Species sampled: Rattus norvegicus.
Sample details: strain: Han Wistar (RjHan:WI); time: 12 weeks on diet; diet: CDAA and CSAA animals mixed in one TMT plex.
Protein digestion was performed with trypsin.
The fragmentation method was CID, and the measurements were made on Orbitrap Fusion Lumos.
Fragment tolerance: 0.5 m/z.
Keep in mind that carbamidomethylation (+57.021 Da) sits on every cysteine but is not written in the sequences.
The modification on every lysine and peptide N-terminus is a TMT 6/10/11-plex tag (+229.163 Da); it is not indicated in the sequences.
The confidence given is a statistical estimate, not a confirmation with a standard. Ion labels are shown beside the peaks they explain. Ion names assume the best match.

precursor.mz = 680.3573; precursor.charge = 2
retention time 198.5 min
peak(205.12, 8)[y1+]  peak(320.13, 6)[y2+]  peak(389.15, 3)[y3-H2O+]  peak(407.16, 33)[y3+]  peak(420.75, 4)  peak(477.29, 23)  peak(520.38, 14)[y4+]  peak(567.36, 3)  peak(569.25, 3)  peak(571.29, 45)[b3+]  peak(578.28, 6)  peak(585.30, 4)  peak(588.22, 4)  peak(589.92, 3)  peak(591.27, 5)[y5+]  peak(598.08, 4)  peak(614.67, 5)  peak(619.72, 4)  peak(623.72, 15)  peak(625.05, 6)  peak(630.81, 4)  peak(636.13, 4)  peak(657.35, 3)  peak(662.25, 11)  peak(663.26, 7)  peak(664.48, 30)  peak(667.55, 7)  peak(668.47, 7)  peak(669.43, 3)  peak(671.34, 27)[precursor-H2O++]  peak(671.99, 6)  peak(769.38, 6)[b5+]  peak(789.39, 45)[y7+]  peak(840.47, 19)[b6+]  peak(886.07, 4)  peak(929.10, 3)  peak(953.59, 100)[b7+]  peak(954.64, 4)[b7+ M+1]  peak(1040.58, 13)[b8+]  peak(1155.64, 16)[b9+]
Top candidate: NNLPTAISDW
Match confidence: 0.99
Alternatives: n/a
Chemical formula: C58[13C]4H95N14[15N]O19; Theoretical neutral mass: 1358.7033 Da; Share of listed intensity explained: 66%; Taxon: Rattus norvegicus; Observed mass: 1358.700 Da; Residues whose order the peaks leave open: N1-L3, P4-T5